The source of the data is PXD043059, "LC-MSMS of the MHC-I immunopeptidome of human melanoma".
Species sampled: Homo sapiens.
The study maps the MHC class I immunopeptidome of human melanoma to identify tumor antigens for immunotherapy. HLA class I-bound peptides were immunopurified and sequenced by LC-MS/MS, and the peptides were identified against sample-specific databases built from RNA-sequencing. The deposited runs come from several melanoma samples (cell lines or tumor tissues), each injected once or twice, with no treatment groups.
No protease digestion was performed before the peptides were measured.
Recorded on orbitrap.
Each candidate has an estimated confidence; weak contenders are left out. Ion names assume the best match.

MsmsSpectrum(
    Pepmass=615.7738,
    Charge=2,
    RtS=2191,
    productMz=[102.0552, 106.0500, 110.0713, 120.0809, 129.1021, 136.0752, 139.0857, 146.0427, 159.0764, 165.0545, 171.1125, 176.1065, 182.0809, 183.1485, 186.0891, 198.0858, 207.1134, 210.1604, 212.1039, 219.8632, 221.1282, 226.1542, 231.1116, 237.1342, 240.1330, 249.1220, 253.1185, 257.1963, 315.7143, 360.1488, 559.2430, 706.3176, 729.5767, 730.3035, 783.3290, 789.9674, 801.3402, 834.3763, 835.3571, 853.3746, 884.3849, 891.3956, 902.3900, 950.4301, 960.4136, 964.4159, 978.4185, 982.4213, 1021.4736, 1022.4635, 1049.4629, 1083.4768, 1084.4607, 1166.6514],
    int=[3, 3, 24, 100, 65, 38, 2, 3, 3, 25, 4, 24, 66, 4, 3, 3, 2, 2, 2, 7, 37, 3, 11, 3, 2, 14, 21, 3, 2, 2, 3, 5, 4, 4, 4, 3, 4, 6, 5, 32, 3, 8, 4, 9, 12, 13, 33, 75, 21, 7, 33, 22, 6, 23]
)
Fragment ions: 102.0552 [immonium E] | 120.0809 [immonium F] | 136.0752 [immonium Y] | 159.0764 [int(SA)] | 182.0809 [y1] | 186.0891 [int(QG)] | 221.1282 [a2] | 231.1116 [b2-H2O] | 249.1220 [b2] | 253.1185 [y2] | 360.1488 [b3-H2O] | 706.3176 [b6] | 834.3763 [b7] | 835.3571 [y8-H2O] | 853.3746 [y8] | 891.3956 [b8] | 950.4301 [a9] | 960.4136 [b9-H2O] | 964.4159 [y9-H2O] | 978.4185 [b9] | 982.4213 [y9] | 1021.4736 [a10] | 1049.4629 [b10] | 1083.4768 [y10]
First choice: FTEGRDQGSAY
Chance of being right: 0.99
Competing matches: n/a
Mods: none | Calculated monoisotopic mass: 1229.5313 Da | Precursor error: +1.4 ppm | Matched intensity: 70% | Bond coverage: 8 of 10 | Species: Homo sapiens | Precursor neutral mass: 1229.533 Da | Order not shown by the fragments: G4-D6